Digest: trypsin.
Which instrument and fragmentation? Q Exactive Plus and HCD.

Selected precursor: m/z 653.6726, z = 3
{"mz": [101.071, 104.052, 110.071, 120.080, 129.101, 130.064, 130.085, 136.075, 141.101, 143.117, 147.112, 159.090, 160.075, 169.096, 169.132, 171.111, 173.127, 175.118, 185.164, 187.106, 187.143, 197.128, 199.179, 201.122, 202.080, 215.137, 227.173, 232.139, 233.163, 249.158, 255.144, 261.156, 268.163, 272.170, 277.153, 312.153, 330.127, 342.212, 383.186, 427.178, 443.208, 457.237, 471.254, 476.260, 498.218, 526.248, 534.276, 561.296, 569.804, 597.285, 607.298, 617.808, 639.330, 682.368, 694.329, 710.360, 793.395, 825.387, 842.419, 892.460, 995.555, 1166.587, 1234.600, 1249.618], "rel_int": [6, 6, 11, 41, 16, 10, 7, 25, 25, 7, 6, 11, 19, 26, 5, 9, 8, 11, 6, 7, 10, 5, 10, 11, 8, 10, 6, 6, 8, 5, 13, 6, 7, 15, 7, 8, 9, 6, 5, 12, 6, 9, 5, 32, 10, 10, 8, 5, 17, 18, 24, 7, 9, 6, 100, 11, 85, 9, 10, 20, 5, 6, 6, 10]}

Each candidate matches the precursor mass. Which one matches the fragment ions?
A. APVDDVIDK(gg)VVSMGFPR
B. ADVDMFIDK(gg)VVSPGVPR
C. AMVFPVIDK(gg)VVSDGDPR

APVDDVIDK(gg)VVSMGFPR, labeled A.

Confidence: 99%
Annotation: 694.329 (y6), 793.395 (y7), 120.080 (imm F), 476.260 (y4), 169.096 (b2), 141.101 (a2), 607.298 (y5), 892.460 (y8), 597.285 (b6), 272.170 (y2), 255.144 (y2-NH3), 427.178 (int PVDD), 710.360 (b7), 175.118 (y1), 1249.618 (y10), 498.218 (b5), 526.248 (int PVDDV), 330.127 (int VDD), 639.330 (int PVDDVI), 825.387 (b8), 457.237 (int DK(gg)V), 312.153 (int PVD), 534.276 (b9²⁺), 268.163 (b3), 187.106 (int VS), 682.368 (a7), 443.208 (int DDVI), 342.212 (int K(gg)V), 1166.587 (b10), 104.052 (imm M), 471.254 (int IDK(gg)), 197.128 (int PV), 169.132 (int PV-CO), 383.186 (b4)